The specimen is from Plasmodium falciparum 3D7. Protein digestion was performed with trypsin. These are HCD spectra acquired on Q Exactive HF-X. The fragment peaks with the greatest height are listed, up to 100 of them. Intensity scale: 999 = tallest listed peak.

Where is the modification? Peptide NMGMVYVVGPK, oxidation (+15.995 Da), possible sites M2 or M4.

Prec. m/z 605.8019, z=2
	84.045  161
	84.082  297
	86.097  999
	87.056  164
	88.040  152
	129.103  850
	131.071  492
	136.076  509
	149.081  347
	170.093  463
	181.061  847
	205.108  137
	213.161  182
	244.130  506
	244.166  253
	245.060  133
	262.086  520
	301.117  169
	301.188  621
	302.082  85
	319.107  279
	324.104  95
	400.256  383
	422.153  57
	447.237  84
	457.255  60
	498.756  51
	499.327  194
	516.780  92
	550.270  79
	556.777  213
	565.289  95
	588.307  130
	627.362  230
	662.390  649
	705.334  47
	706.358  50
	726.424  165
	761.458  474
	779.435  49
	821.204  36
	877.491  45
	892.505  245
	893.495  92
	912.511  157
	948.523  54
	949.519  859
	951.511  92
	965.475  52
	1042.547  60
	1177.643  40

The modification resides on M2; written in full, NM(ox)GMVYVVGPK. M2 accounts for b2 at 262.086, b3 at 319.107 and y9 at 949.519, which M4 cannot do.

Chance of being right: 0.99
Annotation:
244.166 → y2
301.188 → y3
400.256 → y4
499.327 → y5
662.390 → y6
761.458 → y7
892.505 → y8
949.519 → y9
262.086 → b2
319.107 → b3
129.103 → y1-H2O
245.060 → b2-NH3
302.082 → b3-NH3
87.056 → a1
84.082 → imm(K-NH3)
136.076 → imm(Y)